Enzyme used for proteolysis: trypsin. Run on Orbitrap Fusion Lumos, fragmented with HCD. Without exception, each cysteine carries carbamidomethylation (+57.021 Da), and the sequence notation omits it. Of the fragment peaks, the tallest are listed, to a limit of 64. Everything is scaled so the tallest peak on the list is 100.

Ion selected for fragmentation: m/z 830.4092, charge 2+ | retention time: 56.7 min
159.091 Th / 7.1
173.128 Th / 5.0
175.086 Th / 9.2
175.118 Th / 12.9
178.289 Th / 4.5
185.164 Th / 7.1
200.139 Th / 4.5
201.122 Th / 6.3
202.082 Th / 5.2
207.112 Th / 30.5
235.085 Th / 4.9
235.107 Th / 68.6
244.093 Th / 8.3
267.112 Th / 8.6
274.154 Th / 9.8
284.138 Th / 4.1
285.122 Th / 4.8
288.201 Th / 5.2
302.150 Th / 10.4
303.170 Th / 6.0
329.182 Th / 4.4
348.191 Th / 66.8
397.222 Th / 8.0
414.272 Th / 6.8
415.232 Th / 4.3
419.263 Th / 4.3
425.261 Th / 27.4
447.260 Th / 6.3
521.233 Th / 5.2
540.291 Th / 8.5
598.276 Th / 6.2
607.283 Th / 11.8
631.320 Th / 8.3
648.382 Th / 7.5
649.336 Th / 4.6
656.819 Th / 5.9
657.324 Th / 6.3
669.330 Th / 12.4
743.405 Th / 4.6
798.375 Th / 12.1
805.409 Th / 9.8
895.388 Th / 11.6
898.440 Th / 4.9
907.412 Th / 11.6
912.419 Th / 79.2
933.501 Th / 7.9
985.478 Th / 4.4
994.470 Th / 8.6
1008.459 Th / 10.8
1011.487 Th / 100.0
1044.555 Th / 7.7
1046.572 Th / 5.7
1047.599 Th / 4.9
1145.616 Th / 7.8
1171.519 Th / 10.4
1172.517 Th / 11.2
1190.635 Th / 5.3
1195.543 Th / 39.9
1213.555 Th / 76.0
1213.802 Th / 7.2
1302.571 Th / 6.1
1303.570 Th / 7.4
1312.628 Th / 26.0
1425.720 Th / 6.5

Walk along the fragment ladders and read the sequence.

The neutral mass of the precursor (m/z 830.4092, 2+) is 1658.804 Da.

Start at 19.018 (water plus a proton) and follow the y series from the C-terminus:
y1 175.118: +156.100 = R
y2 288.201: +113.083 = L/I
y3 425.261: +137.060 = H
y4 540.291: +115.030 = D
y5 669.330: +129.039 = E
y6 798.375: +129.045 = E
y7 912.419: +114.044 = N
y8 1011.487: +99.068 = V
y? 1213.555: +202.068 = a gap, perhaps A + M, or D + S
y? 1312.628: +99.073 = V
y? 1425.720: +113.092 = L/I
Last y -> MH+ (whole peptide): 234.09 = a gap, perhaps A + Y, or F + S

The b series is read from the N-terminus and starts from a proton (1.007):
b2 235.107: +234.100 = a gap, perhaps A + Y, or F + S, or H + P
b3 348.191: +113.084 = L/I
b4 447.260: +99.069 = V
b? 649.336: +202.076 = a gap, perhaps A + M, or D + S, or T + T

The steps fix <gap 234.100>LV<gap 202.076>VNEEDHLR, where a mass stands for residues that they leave open. L = Leu or Ile.

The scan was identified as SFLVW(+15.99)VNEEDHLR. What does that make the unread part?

234.100: SF, 234.100 by calculation
202.076: W(+15.99), 202.074 by calculation
Its calculated mass is 1658.805 Da, and the precursor gives 1658.804.

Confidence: fairly high, 90%
Fragment annotation:
mz,ion
159.09,immonium W
175.12,y1
207.11,a2
235.11,b2
244.09,internal-NE
274.15,internal-VW(+15.99)-CO
288.20,y2
302.15,internal-VW(+15.99)
348.19,b3
415.23,internal-LVW(+15.99)
419.26,a4
425.26,y3
447.26,b4
540.29,y4
598.28,y9-H2O²⁺
607.28,y9²⁺
631.32,b5-H2O
649.34,b5
656.82,y10²⁺
657.32,y10²⁺ M+1
669.33,y5
798.38,y6
895.39,y7-NH3
912.42,y7
994.47,y8-NH3
1011.49,y8
1195.54,y9-H2O
1213.56,y9
1312.63,y10
1425.72,y11